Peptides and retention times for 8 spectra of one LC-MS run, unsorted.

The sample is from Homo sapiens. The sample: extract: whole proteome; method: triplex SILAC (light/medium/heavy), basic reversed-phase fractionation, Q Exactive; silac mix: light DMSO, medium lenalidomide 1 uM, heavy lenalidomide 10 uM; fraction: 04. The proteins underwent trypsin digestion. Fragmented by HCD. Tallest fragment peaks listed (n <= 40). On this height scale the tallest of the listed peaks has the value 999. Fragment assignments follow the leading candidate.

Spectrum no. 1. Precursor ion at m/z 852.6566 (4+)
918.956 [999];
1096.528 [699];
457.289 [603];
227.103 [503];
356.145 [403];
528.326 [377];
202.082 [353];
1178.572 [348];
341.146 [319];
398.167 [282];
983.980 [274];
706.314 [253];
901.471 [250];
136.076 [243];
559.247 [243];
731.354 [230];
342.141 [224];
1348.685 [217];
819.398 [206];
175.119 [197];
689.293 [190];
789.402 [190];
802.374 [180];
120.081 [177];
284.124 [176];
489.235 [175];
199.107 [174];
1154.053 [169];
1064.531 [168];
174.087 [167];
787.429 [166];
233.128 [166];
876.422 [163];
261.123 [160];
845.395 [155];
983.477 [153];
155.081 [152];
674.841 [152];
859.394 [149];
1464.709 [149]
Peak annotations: 175.12 is y1 +R | 457.29 is y4 +PGK | 528.33 is y5 +A | 787.43 is y7 +C(cam)V | 901.47 is y8 +N | 1064.53 is y9 +Y | 1178.57 is y10 +N | 1348.69 is y12 +GI | 674.84 is y12++ | 918.96 is y16++ | 983.48 is y17++ +E | 1096.53 is y19++ +PE | 731.35 is y19+++ | 202.08 is b2 +NS | 559.25 is b6 | 706.31 is b7 +F | 819.40 is b8 +L | 876.42 is b9 +G | 342.14 is b4-H2O | 689.29 is b7-NH3 | 802.37 is b8-NH3 | 859.39 is b9-NH3 | 174.09 is a2 | 261.12 is a3 | 155.08 is internal GP | 199.11 is internal PE-CO | 227.10 is internal PE | 284.12 is internal GPE | 341.15 is internal PEN | 356.15 is internal PEE | 398.17 is internal GPEN | 489.24 is internal PYLD | 120.08 is immonium F | 136.08 is immonium Y | 983.98 is y17++ isotope
Candidate peptides: {"NSSAQAFLGPENPEEPYLDGINYNC(cam)VAPGKR": 0.99}
Retention time: 72.4 min

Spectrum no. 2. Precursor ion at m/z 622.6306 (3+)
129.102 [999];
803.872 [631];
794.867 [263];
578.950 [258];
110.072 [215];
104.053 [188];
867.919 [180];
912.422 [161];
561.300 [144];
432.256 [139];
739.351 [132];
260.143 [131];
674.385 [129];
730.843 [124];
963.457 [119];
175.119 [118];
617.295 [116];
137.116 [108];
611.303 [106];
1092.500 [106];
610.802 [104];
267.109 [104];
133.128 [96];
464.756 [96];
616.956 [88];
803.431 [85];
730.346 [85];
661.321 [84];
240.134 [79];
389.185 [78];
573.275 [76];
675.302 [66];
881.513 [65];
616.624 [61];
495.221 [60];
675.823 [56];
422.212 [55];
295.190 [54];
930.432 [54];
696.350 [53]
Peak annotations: 175.12 is y1 +R | 432.26 is y3 +KE | 561.30 is y4 +E | 674.39 is y5 +L | 803.43 is y6 +E | 963.46 is y7 +C(cam) | 1092.50 is y8 +E | 610.80 is y9++ +K | 739.35 is y11++ +QE | 803.87 is y12++ +E | 867.92 is y13++ +K | 578.95 is y13+++ | 260.14 is b2 +MK | 389.19 is b3 +E | 730.35 is y11-H2O++ | 730.84 is y11-NH3++ | 794.87 is y12-H2O++ | 616.62 is p-H2O+++ | 616.96 is p-NH3+++ | 104.05 is immonium M | 611.30 is y9++ isotope | 617.30 is p-NH3+++ isotope
Candidate peptides: {"MKEQEKEC(cam)ELEKER": 0.99}
Retention time: 16.2 min

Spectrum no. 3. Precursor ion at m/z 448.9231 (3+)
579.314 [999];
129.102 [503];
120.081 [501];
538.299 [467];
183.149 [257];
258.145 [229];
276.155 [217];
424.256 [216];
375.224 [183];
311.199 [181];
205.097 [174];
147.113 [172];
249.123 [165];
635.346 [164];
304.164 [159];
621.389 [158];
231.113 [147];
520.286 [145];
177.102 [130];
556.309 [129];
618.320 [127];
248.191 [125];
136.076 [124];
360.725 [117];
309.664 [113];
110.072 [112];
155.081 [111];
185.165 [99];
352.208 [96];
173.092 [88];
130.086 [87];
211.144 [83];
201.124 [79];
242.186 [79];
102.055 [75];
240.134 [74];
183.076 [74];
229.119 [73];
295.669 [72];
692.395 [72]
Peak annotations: 147.11 is y1 +K | 276.16 is y2 +E | 375.22 is y3 +V | 579.31 is y5 +GF | 692.40 is y6 +I | 556.31 is b5 | 129.10 is y1-H2O | 130.09 is y1-NH3 | 258.15 is y2-H2O | 183.08 is b2-H2O | 424.26 is b4-H2O | 538.30 is b5-H2O | 635.35 is b6-H2O | 102.06 is a1 | 173.09 is a2 | 177.10 is internal GF-CO | 183.15 is internal PI-CO | 201.12 is internal VE-CO | 205.10 is internal GF | 211.14 is internal PI | 229.12 is internal VE | 242.19 is internal LK | 304.16 is internal GFV | 120.08 is immonium F
Candidate peptides: {"EALKNPIGFVEK": 0.99}
Retention time: 51.4 min

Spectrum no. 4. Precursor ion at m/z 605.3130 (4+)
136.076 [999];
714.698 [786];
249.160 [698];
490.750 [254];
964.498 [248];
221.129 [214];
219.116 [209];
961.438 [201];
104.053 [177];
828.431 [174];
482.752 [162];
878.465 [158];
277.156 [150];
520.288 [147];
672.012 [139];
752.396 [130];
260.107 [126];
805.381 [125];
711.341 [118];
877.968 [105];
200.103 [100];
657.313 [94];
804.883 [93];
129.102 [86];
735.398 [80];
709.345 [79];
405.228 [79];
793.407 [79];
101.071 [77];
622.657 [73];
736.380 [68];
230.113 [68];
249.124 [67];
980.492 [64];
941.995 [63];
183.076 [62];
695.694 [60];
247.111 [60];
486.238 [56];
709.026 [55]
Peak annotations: 405.23 is y3 +MVR | 657.31 is y5 +HD | 486.24 is y8++ +GEK | 735.40 is y12++ | 828.43 is y14++ +AD | 877.97 is y15++ +V | 942.00 is y16++ +Q | 695.69 is y18+++ +AM | 714.70 is y19+++ +G | 752.40 is y20+++ +L | 277.16 is b2 +YL | 672.01 is b18+++ | 249.16 is a2 | 260.11 is internal MQ | 101.07 is immonium Q | 104.05 is immonium M | 136.08 is immonium Y | 878.47 is y15++ isotope
Candidate peptides: {"YLGAMQVADKKIEGEKHDMVR": 0.99}
Retention time: 41.6 min

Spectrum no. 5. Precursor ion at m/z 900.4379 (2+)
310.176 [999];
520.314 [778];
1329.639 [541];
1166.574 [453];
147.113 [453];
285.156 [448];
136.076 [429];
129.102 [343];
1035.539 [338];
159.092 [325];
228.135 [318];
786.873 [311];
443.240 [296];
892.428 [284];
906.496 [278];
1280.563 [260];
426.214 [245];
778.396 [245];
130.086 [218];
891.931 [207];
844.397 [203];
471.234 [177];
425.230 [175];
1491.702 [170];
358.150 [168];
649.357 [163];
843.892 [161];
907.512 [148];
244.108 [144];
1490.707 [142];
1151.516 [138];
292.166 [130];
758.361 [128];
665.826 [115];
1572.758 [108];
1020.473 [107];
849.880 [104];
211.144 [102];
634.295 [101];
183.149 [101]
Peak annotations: 147.11 is y1 +K | 310.18 is y2 +Y | 520.31 is y4 +PI | 649.36 is y5 +E | 778.40 is y6 +E | 906.50 is y7 +K | 1035.54 is y8 +E | 1166.57 is y9 +M | 1329.64 is y10 +Y | 758.36 is y11++ +W | 1572.76 is y12 +G | 786.87 is y12++ | 843.89 is y13++ +N | 228.14 is b2 +LN | 285.16 is b3 +G | 471.23 is b4 +W | 634.30 is b5 +Y | 1151.52 is b9 | 1280.56 is b10 +E | 1490.71 is b12 +PI | 129.10 is y1-H2O | 130.09 is y1-NH3 | 292.17 is y2-H2O | 443.24 is a4 | 891.93 is p-NH3++ | 183.15 is internal PI-CO | 211.14 is internal PI | 244.11 is internal GW | 358.15 is internal NGW | 136.08 is immonium Y | 159.09 is immonium W | 844.40 is y13++ isotope | 892.43 is p-NH3++ isotope | 1491.70 is b12 isotope
Candidate peptides: {"LNGWYMEKEEPIYK": 0.99}
Retention time: 53.9 min

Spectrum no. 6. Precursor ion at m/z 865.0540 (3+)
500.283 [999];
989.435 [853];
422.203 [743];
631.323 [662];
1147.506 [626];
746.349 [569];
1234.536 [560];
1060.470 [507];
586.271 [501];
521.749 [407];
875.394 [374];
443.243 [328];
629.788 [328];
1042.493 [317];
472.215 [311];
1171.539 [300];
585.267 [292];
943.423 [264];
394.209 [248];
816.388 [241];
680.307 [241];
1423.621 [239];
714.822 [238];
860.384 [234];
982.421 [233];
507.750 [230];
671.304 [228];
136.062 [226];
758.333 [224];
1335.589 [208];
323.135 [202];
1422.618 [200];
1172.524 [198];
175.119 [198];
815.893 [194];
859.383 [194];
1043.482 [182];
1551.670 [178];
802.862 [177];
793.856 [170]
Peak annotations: 175.12 is y1 +R | 500.28 is y4 +PVE | 631.32 is y5 +M | 746.35 is y6 +D | 875.39 is y7 +E | 989.44 is y8 +N | 1060.47 is y9 +A | 1147.51 is y10 +S | 1234.54 is y11 +S | 1335.59 is y12 +T | 1422.62 is y13 +S | 1551.67 is y14 +E | 943.42 is b8 | 472.22 is b8++ | 1042.49 is b9 +V | 521.75 is b9++ | 1171.54 is b10 +E | 586.27 is b10++ | 629.79 is b11++ +S | 680.31 is b12++ +T | 802.86 is b15++ +SSA | 671.30 is b12-H2O++ | 714.82 is b13-H2O++ | 758.33 is b14-H2O++ | 793.86 is b15-H2O++ | 859.38 is p-NH3+++ | 1423.62 is y13 isotope
Candidate peptides: {"GKDRNENEVESTSSANEDMPVER": 0.99}
Retention time: 27.8 min

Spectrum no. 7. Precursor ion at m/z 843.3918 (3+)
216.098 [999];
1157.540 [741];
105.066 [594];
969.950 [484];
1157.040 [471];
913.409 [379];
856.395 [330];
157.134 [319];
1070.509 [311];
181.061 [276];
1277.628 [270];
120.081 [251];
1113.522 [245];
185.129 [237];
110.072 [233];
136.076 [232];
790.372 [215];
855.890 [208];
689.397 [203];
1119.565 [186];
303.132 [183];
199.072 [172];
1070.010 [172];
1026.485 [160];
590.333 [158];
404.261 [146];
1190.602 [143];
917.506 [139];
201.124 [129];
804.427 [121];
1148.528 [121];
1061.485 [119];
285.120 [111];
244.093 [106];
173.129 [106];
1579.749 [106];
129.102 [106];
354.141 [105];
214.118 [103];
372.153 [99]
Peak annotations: 404.26 is y3 +RTK | 590.33 is y5 +AD | 689.40 is y6 +V | 804.43 is y7 +D | 917.51 is y8 +L | 1119.57 is y10 +SD | 1190.60 is y11 +A | 1277.63 is y12 +S | 1579.75 is y15 +GNM | 790.37 is y15++ | 855.89 is y16++ +M | 913.41 is y17++ +D | 969.95 is y18++ +L | 1026.49 is y19++ +L | 1070.01 is y20++ +S | 1113.52 is y21++ +S | 1157.04 is y22++ +S | 216.10 is b2 +SQ | 303.13 is b3 +S | 129.10 is y1-H2O | 1061.49 is y20-NH3++ | 1148.53 is y22-NH3++ | 199.07 is b2-NH3 | 285.12 is b3-H2O | 372.15 is b4-H2O | 173.13 is internal SL-CO | 201.12 is internal SL | 856.40 is y16++ isotope | 1070.51 is y20++ isotope | 1157.54 is y22++ isotope
Candidate peptides: {"SQSSSLLDMGNMSASDLDVADRTK": 0.99}
Retention time: 68.4 min

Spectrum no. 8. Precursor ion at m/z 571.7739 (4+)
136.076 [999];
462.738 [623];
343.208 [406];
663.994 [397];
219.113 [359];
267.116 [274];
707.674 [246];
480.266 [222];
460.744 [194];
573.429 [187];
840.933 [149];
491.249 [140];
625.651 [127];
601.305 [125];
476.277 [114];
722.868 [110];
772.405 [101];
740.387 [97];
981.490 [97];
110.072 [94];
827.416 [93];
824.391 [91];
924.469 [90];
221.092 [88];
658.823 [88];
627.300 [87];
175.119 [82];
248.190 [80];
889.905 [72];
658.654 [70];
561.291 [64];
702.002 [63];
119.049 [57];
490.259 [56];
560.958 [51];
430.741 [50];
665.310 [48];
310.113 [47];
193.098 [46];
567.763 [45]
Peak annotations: 175.12 is y1 +R | 343.21 is y3 +PA | 601.31 is y10++ | 658.82 is y11++ +D | 722.87 is y12++ +K | 772.41 is y13++ +V | 840.93 is y14++ +H | 560.96 is y14+++ | 625.65 is y16+++ +GH | 663.99 is y17+++ +D | 707.67 is y18+++ +M | 267.12 is a2 | 310.11 is internal DGH | 110.07 is immonium H | 136.08 is immonium Y | 561.29 is y14+++ isotope
Candidate peptides: {"YMDGHHVKDISC(cam)LNRDPAR": 0.99}
Retention time: 29.9 min